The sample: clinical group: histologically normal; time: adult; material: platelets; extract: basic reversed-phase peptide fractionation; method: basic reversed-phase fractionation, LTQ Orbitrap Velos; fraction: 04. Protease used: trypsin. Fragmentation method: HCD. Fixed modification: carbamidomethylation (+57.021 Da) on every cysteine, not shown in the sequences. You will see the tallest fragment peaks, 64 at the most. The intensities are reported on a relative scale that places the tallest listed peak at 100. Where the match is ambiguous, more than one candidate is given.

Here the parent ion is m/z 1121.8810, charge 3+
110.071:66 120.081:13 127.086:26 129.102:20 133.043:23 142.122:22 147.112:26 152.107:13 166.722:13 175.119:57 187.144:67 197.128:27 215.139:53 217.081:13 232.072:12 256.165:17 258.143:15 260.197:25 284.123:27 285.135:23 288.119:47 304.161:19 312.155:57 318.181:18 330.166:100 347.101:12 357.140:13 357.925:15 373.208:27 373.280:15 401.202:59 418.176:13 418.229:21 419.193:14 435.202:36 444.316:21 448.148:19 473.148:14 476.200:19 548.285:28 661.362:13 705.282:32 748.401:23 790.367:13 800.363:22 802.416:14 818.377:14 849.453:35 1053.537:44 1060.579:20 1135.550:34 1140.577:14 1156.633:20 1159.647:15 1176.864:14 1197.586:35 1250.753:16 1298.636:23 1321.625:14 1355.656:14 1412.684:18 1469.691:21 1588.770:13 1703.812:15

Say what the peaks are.
175.119 = y1, 304.161 = y2, 435.202 = y3, 548.285 = y4, 661.362 = y5, 748.401 = y6, 849.453 = y7, 1053.537 = y9, 1140.577 = y10, 1197.586 = y11, 1298.636 = y12, 1355.656 = y13, 1412.684 = y14, 1469.691 = y15, 1703.812 = y17, 215.139 = b2, 330.166 = b3, 401.202 = b4, 705.282 = b7, 818.377 = b8, 418.176 = y3-NH3, 197.128 = b2-H2O, 312.155 = b3-H2O, 800.363 = b8-H2O, 187.144 = a2, 373.208 = a4, 217.081 = int(TD), 232.072 = int(AC), 258.143 = int(SGL), 285.135 = int(FH), 288.119 = int(TDA), 318.181 = int(GFL), 347.101 = int(DAC), 448.148 = int(TDAC), 110.071 = imm(H), 120.081 = imm(F), 133.043 = imm(C(cam))

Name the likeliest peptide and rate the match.
LTDACSGLQGFLIFHSFGGGTGSGFTSLLMER
Estimated probability: 99%

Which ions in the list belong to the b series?
b2, b3, b4, b7 and b8.

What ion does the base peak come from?
The signal at m/z 330.166 is annotated b3: the first 3 residues (LTD), charge 1+.

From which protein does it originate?
Tubulin alpha-8 chain (TUBA8, Q9NY65), residues 125 to 156.